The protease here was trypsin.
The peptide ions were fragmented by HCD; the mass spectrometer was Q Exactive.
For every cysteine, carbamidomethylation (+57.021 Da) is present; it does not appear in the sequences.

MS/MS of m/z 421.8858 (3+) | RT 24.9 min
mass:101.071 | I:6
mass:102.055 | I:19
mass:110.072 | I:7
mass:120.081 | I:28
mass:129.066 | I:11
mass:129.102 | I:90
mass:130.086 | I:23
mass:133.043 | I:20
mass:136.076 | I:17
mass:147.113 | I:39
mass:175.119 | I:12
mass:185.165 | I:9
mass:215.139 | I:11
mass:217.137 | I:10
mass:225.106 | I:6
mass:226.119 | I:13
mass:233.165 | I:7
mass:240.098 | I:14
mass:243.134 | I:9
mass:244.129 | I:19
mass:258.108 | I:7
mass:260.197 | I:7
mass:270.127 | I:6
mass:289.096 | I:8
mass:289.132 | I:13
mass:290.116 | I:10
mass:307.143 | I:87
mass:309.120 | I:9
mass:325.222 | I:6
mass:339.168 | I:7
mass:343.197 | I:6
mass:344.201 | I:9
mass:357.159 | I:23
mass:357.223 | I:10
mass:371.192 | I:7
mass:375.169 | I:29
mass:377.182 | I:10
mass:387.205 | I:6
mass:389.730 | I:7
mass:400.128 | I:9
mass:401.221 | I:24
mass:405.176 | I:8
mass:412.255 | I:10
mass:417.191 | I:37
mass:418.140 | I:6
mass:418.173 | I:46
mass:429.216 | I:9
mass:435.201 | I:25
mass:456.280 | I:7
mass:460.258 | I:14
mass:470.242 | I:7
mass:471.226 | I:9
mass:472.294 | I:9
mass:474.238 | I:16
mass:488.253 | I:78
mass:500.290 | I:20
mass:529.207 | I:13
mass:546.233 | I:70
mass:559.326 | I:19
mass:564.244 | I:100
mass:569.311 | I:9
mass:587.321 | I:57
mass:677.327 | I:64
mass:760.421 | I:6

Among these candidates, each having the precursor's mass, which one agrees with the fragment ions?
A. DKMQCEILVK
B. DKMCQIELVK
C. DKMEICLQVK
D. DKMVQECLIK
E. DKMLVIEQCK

DKMLVIEQCK, option E. b and y ion matches: 3 for A, 3 for B, 3 for C, 5 for D and 10 for E.

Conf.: very high, 99%
Ion assignments:
* 101.071 = immonium Q
* 102.055 = immonium E
* 129.102 = y1-H2O
* 130.086 = y1-NH3
* 133.043 = immonium C(cam)
* 147.113 = y1
* 215.139 = internal-IE-CO
* 226.119 = b2-H2O
* 240.098 = internal-EQ-H2O
* 243.134 = internal-IE
* 244.129 = b2
* 258.108 = internal-EQ
* 289.096 = internal-QC
* 289.132 = y2-H2O
* 290.116 = y2-NH3
* 307.143 = y2
* 339.168 = y5 2+
* 344.201 = internal-MLV
* 357.159 = b3-H2O
* 371.192 = internal-IEQ
* 375.169 = b3
* 400.128 = internal-EQC-H2O
* 417.191 = y3-H2O
* 418.140 = internal-EQC
* 418.173 = y3-NH3
* 435.201 = y3
* 460.258 = a4
* 470.242 = b4-H2O
* 471.226 = b4-NH3
* 472.294 = internal-KMLV
* 488.253 = b4
* 546.233 = y4-H2O
* 559.326 = a5
* 564.244 = y4
* 569.311 = b5-H2O
* 587.321 = b5
* 677.327 = y5